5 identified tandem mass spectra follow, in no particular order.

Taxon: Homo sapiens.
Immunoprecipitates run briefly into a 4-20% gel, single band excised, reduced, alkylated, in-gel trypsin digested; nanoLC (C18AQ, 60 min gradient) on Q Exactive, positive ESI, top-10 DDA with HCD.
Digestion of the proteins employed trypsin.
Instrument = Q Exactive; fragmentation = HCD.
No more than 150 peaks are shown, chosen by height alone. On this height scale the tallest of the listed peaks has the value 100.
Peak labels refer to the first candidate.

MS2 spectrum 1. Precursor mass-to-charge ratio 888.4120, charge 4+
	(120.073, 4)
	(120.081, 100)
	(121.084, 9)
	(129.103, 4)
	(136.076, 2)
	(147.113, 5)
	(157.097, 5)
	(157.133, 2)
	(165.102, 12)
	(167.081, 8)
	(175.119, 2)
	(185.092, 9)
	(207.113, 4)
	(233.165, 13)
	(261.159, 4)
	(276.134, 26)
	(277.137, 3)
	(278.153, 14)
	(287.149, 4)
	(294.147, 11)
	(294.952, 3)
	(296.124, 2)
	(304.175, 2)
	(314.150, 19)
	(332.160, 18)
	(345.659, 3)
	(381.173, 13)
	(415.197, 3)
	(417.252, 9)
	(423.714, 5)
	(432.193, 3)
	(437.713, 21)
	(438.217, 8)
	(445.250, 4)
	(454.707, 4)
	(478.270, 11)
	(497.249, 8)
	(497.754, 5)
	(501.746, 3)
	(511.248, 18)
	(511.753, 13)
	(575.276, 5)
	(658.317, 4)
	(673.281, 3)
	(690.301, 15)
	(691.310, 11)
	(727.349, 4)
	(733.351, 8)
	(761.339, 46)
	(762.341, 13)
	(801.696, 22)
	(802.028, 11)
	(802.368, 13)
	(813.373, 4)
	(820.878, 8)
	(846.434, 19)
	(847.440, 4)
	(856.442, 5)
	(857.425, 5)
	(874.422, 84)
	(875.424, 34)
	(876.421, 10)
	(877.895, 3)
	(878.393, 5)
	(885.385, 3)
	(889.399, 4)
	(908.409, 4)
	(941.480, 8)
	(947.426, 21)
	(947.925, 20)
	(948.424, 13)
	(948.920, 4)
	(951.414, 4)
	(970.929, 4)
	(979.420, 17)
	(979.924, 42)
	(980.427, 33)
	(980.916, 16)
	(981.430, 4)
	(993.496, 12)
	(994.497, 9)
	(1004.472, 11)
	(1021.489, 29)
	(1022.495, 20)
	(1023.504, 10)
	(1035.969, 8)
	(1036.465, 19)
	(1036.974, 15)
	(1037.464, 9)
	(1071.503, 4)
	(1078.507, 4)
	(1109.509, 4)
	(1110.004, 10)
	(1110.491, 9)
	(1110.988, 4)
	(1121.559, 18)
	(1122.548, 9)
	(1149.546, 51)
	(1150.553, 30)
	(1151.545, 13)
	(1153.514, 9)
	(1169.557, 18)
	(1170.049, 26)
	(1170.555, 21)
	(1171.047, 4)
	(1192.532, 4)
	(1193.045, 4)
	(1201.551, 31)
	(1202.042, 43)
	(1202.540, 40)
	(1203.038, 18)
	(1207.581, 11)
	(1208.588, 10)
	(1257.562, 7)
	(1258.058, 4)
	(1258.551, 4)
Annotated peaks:
| m/z | ion |
|---|---|
| 120.081 | imm(F) |
| 121.084 | imm(F) 13C |
| 129.103 | y(1)-H2O |
| 147.113 | y(1) |
| 157.097 | int. PS-CO |
| 167.081 | int. PS-H2O |
| 185.092 | int. PS |
| 233.165 | int. LF-CO |
| 261.159 | int. LF |
| 276.134 | int. FQ |
| 277.137 | int. FQ 13C |
| 278.153 | y(2) |
| 287.149 | b(2)-NH3 |
| 304.175 | b(2) |
| 314.150 | int. PSF-H2O |
| 332.160 | int. PSF |
| 345.659 | b(5) 2+ |
| 381.173 | b(6) 2+ |
| 437.713 | b(7) 2+ |
| 438.217 | b(7) 2+ 13C |
| 478.270 | y(4) |
| 511.248 | b(8) 2+ |
| 511.753 | b(8) 2+ 13C |
| 575.276 | b(9) 2+ |
| 658.317 | b(11)-H2O 2+ |
| 673.281 | b(5)-NH3 |
| 690.301 | b(5) |
| 691.310 | b(5) 13C |
| 761.339 | b(6) |
| 762.341 | b(6) 13C |
| 846.434 | a(7) |
| 847.440 | a(7) 13C |
| 874.422 | b(7) |
| 875.424 | b(7) 13C |
| 876.421 | b(7) 13C2 |
| 941.480 | y(8) |
| 947.426 | y(17)-CH4SO 2+ |
| 947.925 | y(17)-CH4SO 2+ 13C |
| 948.424 | y(17)-CH4SO 2+ 13C2 |
| 948.920 | y(17)-CH4SO 2+ 13C3 |
| 970.929 | y(17)-NH3 2+ |
| 979.420 | y(17) 2+ |
| 993.496 | a(8) |
| 994.497 | a(8) 13C |
| 1004.472 | b(8)-NH3 |
| 1021.489 | b(8) |
| 1022.495 | b(8) 13C |
| 1023.504 | b(8) 13C2 |
| 1035.969 | y(18) 2+ |
| 1036.465 | y(18) 2+ 13C |
| 1036.974 | y(18) 2+ 13C2 |
| 1109.509 | y(19) 2+ |
| 1110.004 | y(19) 2+ 13C |
| 1121.559 | a(9) |
| 1149.546 | b(9) |
| 1150.553 | b(9) 13C |
| 1192.532 | y(21)-H2O 2+ |
| 1201.551 | y(21) 2+ |
| 1202.042 | y(21) 2+ 13C |
| 1202.540 | y(21) 2+ 13C2 |
| 1203.038 | y(21) 2+ 13C3 |
| 1207.581 | y(10) |
| 1208.588 | y(10) 13C |
Top hit: FRC[+57.0215]PEALFQPSFLGM[+15.9949]ESC[+57.0215]GIHETTFNSIMK (probable)
Cleavages seen: 14 of 29; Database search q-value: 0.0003

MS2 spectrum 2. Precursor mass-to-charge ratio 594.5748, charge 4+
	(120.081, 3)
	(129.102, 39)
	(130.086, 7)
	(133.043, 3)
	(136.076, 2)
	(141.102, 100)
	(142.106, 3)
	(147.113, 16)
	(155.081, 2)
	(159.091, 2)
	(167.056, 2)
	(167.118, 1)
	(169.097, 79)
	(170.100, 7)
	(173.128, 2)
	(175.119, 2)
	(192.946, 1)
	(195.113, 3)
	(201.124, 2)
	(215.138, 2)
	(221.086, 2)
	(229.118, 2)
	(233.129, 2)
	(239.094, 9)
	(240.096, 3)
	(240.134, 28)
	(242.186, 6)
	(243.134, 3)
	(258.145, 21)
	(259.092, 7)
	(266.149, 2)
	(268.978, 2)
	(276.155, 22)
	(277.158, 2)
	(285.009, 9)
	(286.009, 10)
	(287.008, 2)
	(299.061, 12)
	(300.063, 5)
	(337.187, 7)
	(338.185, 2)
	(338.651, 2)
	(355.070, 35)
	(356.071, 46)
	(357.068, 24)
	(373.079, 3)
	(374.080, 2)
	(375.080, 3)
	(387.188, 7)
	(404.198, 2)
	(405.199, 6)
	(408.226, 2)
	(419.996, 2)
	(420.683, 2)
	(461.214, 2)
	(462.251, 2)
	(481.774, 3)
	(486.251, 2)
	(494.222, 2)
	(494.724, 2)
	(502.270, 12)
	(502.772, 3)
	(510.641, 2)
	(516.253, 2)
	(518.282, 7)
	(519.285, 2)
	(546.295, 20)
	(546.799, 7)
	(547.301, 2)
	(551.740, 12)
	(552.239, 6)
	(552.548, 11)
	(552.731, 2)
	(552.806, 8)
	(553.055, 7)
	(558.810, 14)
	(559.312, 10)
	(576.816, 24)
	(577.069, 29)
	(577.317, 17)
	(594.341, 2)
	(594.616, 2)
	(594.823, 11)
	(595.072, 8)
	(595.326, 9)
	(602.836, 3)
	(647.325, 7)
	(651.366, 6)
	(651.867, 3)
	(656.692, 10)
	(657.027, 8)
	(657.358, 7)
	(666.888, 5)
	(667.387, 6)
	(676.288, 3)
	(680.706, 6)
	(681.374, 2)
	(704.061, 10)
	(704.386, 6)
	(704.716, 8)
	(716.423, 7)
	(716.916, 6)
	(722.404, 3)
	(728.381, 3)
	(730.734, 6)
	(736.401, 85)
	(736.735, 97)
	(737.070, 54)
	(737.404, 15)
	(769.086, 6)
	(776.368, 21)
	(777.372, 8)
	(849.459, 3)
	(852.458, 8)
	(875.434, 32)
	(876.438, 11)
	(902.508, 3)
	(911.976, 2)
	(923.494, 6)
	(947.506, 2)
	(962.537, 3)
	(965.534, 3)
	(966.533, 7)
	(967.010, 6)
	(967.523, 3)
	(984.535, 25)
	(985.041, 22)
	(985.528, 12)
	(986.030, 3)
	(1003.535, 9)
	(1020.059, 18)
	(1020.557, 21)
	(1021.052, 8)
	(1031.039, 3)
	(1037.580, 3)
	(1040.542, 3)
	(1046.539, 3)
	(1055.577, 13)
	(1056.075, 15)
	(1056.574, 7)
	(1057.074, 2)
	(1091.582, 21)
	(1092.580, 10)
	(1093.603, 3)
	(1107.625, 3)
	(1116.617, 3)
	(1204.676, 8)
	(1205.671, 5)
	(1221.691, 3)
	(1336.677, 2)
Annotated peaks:
| m/z | ion |
|---|---|
| 129.102 | y(1)-H2O |
| 130.086 | y(1)-NH3 |
| 141.102 | a(2) |
| 142.106 | a(2) 13C |
| 147.113 | y(1) |
| 167.118 | int. PP-CO |
| 169.097 | b(2) |
| 170.100 | b(2) 13C |
| 195.113 | int. PP |
| 201.124 | int. VE-CO |
| 215.138 | int. LE-CO |
| 229.118 | int. VE |
| 240.134 | int. PAA |
| 242.186 | int. LK |
| 243.134 | int. LE |
| 258.145 | y(2)-H2O |
| 259.092 | int. EE |
| 266.149 | b(3) |
| 276.155 | y(2) |
| 277.158 | y(2) 13C |
| 337.187 | b(4) |
| 387.188 | y(3)-H2O |
| 405.199 | y(3) |
| 408.226 | b(5) |
| 502.270 | y(8) 2+ |
| 502.772 | y(8) 2+ 13C |
| 518.282 | y(4) |
| 519.285 | y(4) 13C |
| 558.810 | y(9) 2+ |
| 559.312 | y(9) 2+ 13C |
| 576.816 | y(21) 4+ |
| 577.069 | y(21) 4+ 13C |
| 577.317 | y(21) 4+ 13C2 |
| 647.325 | y(5) |
| 656.692 | y(17) 3+ |
| 657.027 | y(17) 3+ 13C |
| 657.358 | y(17) 3+ 13C2 |
| 704.061 | y(19) 3+ |
| 736.401 | y(20) 3+ |
| 736.735 | y(20) 3+ 13C |
| 737.070 | y(20) 3+ 13C2 |
| 737.404 | y(20) 3+ 13C3 |
| 776.368 | y(6) |
| 777.372 | y(6) 13C |
| 875.434 | y(7) |
| 876.438 | y(7) 13C |
| 984.535 | y(17) 2+ |
| 985.041 | y(17) 2+ 13C |
| 1003.535 | y(8) |
| 1020.059 | y(18) 2+ |
| 1020.557 | y(18) 2+ 13C |
| 1021.052 | y(18) 2+ 13C2 |
| 1055.577 | y(19) 2+ |
| 1056.075 | y(19) 2+ 13C |
| 1056.574 | y(19) 2+ 13C2 |
| 1057.074 | y(19) 2+ 13C3 |
| 1116.617 | y(9) |
Top hit: APPAAPTRPSALELKVEELEEK (secure)
Cleavages seen: 14 of 21; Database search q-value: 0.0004

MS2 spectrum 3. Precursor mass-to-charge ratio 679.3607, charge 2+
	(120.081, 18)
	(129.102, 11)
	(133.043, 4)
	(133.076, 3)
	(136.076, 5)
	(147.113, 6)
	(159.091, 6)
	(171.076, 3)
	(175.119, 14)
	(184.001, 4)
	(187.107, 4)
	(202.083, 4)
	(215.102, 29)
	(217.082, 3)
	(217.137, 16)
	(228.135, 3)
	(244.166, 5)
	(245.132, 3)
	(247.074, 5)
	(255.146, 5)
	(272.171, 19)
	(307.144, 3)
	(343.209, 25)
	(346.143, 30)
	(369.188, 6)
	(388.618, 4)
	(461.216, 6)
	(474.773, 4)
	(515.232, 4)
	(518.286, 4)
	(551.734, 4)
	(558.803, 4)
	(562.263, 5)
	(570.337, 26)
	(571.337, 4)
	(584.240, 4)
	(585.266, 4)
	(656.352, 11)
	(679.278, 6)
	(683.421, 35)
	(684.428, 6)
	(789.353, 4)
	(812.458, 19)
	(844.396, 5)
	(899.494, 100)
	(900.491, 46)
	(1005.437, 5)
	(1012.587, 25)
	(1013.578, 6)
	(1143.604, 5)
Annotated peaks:
| m/z | ion |
|---|---|
| 175.119 | y(1) |
| 187.107 | a(2) |
| 215.102 | b(2) |
| 217.082 | int. SE |
| 217.137 | int. ML-CO |
| 228.135 | int. IN |
| 245.132 | int. ML |
| 247.074 | int. DM |
| 255.146 | y(2)-NH3 |
| 272.171 | y(2) |
| 343.209 | y(3) |
| 346.143 | b(3) |
| 570.337 | y(5) |
| 571.337 | y(5) 13C |
| 683.421 | y(6) |
| 684.428 | y(6) 13C |
| 812.458 | y(7) |
| 899.494 | y(8) |
| 900.491 | y(8) 13C |
| 1012.587 | y(9) |
Top hit: VDMLSEINIAPR (secure)
Cleavages seen: 9 of 11; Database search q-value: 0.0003

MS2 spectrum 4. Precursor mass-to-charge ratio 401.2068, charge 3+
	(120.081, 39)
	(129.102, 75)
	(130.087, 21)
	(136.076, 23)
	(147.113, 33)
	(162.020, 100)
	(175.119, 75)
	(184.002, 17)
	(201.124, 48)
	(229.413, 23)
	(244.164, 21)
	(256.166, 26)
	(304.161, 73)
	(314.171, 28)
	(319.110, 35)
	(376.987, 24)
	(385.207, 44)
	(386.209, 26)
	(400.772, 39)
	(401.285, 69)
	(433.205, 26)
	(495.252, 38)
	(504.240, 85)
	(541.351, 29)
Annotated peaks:
| m/z | ion |
|---|---|
| 175.119 | y(1) |
| 256.166 | int. AAI |
| 304.161 | y(2) |
| 314.171 | b(3) |
| 385.207 | b(4) |
| 433.205 | y(3) |
| 504.240 | y(4) |
Top hit: LEAAIAEAEER (secure)
Cleavages seen: 6 of 10; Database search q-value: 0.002

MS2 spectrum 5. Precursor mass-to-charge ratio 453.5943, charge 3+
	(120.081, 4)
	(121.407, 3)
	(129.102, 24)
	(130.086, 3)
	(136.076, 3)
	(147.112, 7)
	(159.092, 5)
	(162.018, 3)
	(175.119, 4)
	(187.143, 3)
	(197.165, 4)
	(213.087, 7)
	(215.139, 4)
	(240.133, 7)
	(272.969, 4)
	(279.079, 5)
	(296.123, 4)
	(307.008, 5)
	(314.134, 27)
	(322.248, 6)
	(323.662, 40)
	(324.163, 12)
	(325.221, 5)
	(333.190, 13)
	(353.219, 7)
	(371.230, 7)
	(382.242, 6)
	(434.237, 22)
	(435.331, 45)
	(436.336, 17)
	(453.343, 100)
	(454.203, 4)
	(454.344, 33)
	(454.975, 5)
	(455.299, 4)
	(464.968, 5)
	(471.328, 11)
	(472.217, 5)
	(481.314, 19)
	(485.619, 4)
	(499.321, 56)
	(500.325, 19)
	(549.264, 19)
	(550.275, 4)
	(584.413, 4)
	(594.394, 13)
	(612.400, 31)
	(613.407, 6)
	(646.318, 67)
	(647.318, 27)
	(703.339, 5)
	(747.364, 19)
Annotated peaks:
| m/z | ion |
|---|---|
| 129.102 | y(1)-H2O |
| 130.086 | y(1)-NH3 |
| 147.112 | y(1) |
| 159.092 | imm(W) |
| 187.143 | int. IT-CO |
| 213.087 | int. PD |
| 215.139 | int. IT |
| 296.123 | int. TPD-H2O |
| 314.134 | int. TPD |
| 323.662 | y(5) 2+ |
| 324.163 | y(5) 2+ 13C |
| 333.190 | y(2) |
| 371.230 | int. LGTV |
| 382.242 | b(4)-H2O |
| 434.237 | y(3) |
| 471.328 | a(5) |
| 481.314 | b(5)-H2O |
| 499.321 | b(5) |
| 500.325 | b(5) 13C |
| 549.264 | y(4) |
| 584.413 | a(6) |
| 594.394 | b(6)-H2O |
| 612.400 | b(6) |
| 613.407 | b(6) 13C |
| 646.318 | y(5) |
| 647.318 | y(5) 13C |
| 747.364 | y(6) |
Top hit: KLGTVITPDTWK (secure)
Cleavages seen: 7 of 11; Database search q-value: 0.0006